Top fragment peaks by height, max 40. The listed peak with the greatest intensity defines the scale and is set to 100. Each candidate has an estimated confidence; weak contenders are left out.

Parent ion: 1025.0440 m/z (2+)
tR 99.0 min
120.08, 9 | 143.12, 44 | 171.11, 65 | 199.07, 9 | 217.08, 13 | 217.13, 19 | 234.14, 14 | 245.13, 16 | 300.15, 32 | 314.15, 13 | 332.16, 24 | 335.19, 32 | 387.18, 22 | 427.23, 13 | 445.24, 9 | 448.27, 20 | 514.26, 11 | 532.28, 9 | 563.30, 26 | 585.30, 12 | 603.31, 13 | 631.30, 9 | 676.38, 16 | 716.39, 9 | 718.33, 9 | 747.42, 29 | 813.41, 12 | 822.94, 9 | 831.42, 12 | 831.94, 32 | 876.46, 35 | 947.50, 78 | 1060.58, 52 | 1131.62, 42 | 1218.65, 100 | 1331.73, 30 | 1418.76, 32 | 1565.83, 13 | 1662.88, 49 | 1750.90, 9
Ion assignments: 234.14 [y2], 335.19 [y3], 448.27 [y4], 563.30 [y5], 676.38 [y6], 747.42 [y7], 876.46 [y8], 947.50 [y9], 1060.58 [y10], 1131.62 [y11], 1218.65 [y12], 1331.73 [y13], 1418.76 [y14], 1565.83 [y15], 1662.88 [y16], 831.94 [y16^2], 171.11 [b2], 300.15 [b3], 387.18 [b4], 631.30 [b6], 718.33 [b7], 831.42 [b8], 822.94 [y16-H2O^2], 813.41 [b8-H2O], 143.12 [a2], 603.31 [a6], 199.07 [int. ES-H2O], 217.08 [int. ES], 217.13 [int. PF-CO], 245.13 [int. PF], 314.15 [int. SPF-H2O], 332.16 [int. SPF], 445.24 [int. PFSL], 120.08 [imm F]
Plausible peptides:
#1 AVESPFSLSAIAEALDITSK [secure, 99%]
Formula: C91H149N21O32 | Calculated monoisotopic mass: 2048.0678 Da | Backbone bonds with an ion: 17 of 19 | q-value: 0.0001 | Measured neutral mass: 2048.073 Da

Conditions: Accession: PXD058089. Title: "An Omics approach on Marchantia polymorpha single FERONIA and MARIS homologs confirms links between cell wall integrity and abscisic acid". The specimen is from Marchantia polymorpha. The sample: run type: fraction series; material: thallus with rhizoids; pooled conditions: Tak-1, Tak-2, Mpfer-1, Mpmri-1; extract: strong cation exchange fractionation; fraction: SCX fraction 7. The enzyme used for digestion was trypsin. Data were collected with HCD fragmentation on Q Exactive Plus.